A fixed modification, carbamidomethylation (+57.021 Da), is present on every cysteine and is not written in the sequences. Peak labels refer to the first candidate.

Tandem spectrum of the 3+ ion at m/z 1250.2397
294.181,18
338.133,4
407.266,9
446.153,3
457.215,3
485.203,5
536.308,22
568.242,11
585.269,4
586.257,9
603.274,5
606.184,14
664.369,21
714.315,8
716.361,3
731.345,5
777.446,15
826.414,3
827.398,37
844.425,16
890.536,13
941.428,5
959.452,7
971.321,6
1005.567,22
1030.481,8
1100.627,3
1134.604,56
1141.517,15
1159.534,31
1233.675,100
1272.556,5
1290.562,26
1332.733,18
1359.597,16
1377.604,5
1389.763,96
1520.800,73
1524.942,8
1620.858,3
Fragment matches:
- y2, 294.181
- y3, 407.266
- y4, 536.308
- y5, 664.369
- y6, 777.446
- y7, 890.536
- y8, 1005.567
- y9, 1134.604
- y10, 1233.675
- y11, 1332.733
- y12, 1389.763
- y13, 1520.800
- b5, 603.274
- b6, 731.345
- b7, 844.425
- b8, 959.452
- b9, 1030.481
- b10, 1159.534
- b11, 1290.562
- b12, 1377.604
- b3-NH3, 338.133
- b4-NH3, 485.203
- b5-H2O, 585.269
- b5-NH3, 586.257
- b6-NH3, 714.315
- b7-H2O, 826.414
- b7-NH3, 827.398
- b8-H2O, 941.428
- b10-H2O, 1141.517
- b11-H2O, 1272.556
- b12-H2O, 1359.597
- SEND internal, 446.153
- PEFTQI internal, 716.361
Sequence: QPEFTQIDAEMSFCSENDVMGVVEDLLQEIFK, 99%
Modified residues: only the fixed ones
Calculated monoisotopic mass: 3747.6994 Da
Mass error: -0.6 ppm
Intensity explained: 93%
Bonds covered: 20 of 31
Protein match: Aspartate--tRNA(Asp/Asn) ligase (aspS, A0ABD7CCE3)
Location: 226-257
Species: Helicobacter pylori
Neutral mass: 3747.697 Da

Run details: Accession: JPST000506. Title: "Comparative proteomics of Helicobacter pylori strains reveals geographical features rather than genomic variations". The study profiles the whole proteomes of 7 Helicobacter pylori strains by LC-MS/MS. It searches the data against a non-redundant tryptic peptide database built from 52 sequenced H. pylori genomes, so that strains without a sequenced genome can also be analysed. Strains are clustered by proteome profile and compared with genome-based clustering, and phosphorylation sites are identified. Cleaved with trypsin.